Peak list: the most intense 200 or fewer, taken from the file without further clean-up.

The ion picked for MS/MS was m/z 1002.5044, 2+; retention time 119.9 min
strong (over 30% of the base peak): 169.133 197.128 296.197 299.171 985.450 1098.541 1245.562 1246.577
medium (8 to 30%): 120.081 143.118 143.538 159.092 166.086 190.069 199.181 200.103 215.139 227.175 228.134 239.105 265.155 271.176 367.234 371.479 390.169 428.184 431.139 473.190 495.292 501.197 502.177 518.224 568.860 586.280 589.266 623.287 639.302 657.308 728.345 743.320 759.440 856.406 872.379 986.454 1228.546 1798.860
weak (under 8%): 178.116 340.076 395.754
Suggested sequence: ILDDEAAQELM[+15.9949]PVVAGAVF, very strong
PTMs: oxidation on M11
Mass error: +1.0 ppm
Matched intensity: 57%
Source protein: Nuclear pore complex protein Nup205 (NUP205, Q92621)
Location: 1322-1340
Species: Homo sapiens
Measured neutral mass: 2002.994 Da
Specificity: one end was not made by the enzyme
Annotated peaks: 120.08: imm F, 166.09: y1+, 199.18: a2+, 200.10: int(AGA), 227.18: b2+, 228.13: int(VAG), 265.16: y2+, 296.20: int(PVV), 299.17: int(VAGA), 367.23: int(PVVA), 390.17: int(ELM[+15.9949]), 431.14: int(DDEA), 473.19: int(LDDE), 495.29: int(PVVAGA), 518.22: int(QELM[+15.9949]), 639.30: b6-H2O+, 657.31: b6+, 728.35: b7+, 759.44: y8+, 856.41: b8+, 985.45: b9+, 986.45: b9+ isotope, 1098.54: b10+, 1228.55: b11-NH3+, 1245.56: b11+, 1246.58: b11+ isotope

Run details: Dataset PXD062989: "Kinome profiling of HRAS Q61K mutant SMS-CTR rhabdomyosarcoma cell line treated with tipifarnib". Organism: Homo sapiens. The sample: strain: SMS-CTR; material: rhabdomyosarcoma cell line; genotype: HRAS Q61K mutant; extract: multiplexed kinase inhibitor bead enrichment. Proteolysis was carried out with trypsin. MS instrument: Q Exactive HF | fragmentation: HCD.